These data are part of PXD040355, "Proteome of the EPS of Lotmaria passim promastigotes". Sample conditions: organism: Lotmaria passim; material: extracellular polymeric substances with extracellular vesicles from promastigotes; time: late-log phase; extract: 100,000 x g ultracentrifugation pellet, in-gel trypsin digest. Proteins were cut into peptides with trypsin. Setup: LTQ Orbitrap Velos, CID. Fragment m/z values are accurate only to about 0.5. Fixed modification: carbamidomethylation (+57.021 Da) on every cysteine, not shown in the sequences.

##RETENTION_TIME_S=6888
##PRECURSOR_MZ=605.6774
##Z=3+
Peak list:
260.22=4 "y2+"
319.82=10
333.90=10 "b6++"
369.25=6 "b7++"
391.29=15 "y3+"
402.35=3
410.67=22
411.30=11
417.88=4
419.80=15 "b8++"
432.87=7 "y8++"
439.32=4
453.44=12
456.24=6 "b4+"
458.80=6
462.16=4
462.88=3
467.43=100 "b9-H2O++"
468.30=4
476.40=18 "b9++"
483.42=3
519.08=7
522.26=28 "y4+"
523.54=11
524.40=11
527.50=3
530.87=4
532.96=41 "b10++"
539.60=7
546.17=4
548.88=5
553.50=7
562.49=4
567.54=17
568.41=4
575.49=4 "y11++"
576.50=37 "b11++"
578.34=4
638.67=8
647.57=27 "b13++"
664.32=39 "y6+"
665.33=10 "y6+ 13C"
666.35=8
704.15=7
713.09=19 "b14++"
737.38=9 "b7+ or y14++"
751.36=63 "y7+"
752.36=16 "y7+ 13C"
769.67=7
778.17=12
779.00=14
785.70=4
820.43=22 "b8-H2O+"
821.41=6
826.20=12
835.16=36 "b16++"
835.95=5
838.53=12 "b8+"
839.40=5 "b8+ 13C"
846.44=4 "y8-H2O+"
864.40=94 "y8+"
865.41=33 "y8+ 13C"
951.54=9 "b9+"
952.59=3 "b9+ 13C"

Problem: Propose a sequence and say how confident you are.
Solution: NKVNPIATILSAAMMLK
ID confidence: 0.99

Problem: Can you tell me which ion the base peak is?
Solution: Ion b9-H2O++ is the peak at m/z 467.43: the first 9 residues (NKVNPIATI), charge 2+ after loss of water.

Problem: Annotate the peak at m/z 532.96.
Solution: At m/z 532.96: b10++, corresponding to the first 10 residues (NKVNPIATIL), charge 2+.

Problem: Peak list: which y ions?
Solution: y2, y3, y4, y6, y7, y8 and y11.

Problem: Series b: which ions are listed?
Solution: b4, b6, b7, b8, b9, b10, b11, b13, b14 and b16.